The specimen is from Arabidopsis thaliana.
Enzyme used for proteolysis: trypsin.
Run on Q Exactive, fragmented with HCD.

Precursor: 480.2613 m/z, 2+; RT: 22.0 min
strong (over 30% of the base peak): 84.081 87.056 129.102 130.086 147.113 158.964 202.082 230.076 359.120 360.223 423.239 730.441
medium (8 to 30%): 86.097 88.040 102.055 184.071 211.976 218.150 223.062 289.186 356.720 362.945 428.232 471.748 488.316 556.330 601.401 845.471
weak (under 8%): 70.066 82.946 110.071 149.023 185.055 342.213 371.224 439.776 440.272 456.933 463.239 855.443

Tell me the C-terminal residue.
Lysine, symbol K.

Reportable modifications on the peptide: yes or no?
No, none to report.

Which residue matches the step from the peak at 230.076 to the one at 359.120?
Peak-to-peak difference 129.044; matches glutamate (E), residue mass 129.043.

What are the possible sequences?
NDELKAAAK (99%)

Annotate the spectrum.
y1 +K = 147.113 | y2 +A = 218.150 | y3 +A = 289.186 | y4 +A = 360.223 | y5 +K = 488.316 | y6 +L = 601.401 | y7 +E = 730.441 | y8 +D = 845.471 | y8 2+ = 423.239 | b2 +ND = 230.076 | b3 +E = 359.120 | y1-H2O = 129.102 | y1-NH3 = 130.086 | y4-H2O = 342.213 | y7-H2O 2+ = 356.720 | a1 = 87.056 | a2 = 202.082 | prec-NH3 2+ = 471.748 | immonium K-NH3 = 84.081 | immonium L/I = 86.097 | immonium D = 88.040 | immonium E = 102.055

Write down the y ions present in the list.
y1, y2, y3, y4, y5, y6, y7 and y8.

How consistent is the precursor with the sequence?
The m/z should be 480.2615 in theory, so the error is -0.3 ppm.

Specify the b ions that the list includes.
b2 and b3.